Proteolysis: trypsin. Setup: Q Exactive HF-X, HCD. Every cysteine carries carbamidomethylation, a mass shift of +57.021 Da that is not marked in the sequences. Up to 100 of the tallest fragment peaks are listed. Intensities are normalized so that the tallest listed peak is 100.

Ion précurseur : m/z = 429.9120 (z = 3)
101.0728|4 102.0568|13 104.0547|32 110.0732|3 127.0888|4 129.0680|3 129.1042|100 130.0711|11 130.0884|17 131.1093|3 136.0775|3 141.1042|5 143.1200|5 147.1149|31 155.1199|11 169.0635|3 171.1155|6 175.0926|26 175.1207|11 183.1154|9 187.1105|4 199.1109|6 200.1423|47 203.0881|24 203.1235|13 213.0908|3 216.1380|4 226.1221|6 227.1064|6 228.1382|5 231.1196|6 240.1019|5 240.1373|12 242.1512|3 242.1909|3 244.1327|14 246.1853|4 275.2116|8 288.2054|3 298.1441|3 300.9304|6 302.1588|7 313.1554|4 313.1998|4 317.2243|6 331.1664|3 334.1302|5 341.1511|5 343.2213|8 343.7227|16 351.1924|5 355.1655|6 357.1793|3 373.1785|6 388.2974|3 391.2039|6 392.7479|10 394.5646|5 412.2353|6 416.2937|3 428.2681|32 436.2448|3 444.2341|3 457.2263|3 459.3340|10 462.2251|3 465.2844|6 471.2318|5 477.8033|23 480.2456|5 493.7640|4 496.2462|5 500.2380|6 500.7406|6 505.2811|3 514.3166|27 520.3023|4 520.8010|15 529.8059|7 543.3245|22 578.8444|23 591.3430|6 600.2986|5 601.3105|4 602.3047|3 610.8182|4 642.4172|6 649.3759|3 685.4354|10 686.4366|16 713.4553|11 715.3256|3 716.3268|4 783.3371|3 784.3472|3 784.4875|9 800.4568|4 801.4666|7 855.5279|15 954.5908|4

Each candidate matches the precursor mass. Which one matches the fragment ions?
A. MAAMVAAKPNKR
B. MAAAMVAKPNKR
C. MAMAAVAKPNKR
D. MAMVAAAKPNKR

Answer: D (MAMVAAAKPNKR). b and y ion matches: 9 for A, 7 for B, 10 for C and 14 for D.

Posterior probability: 99%
Assigned peaks: imm M 104.0547, a2 175.0926, y1 175.1207, b2 203.0881, internal VAA 242.1512, internal AMV 302.1588, y5-17(2+) 313.1998, b3 334.1302, y7(2+) 392.7479, y8(2+) 428.2681, y9(2+) 477.8033, y4 514.3166, y10(2+) 543.3245, y11(2+) 578.8444, y5 642.4172, y6 713.4553, y7 784.4875, y8 855.5279, y9 954.5908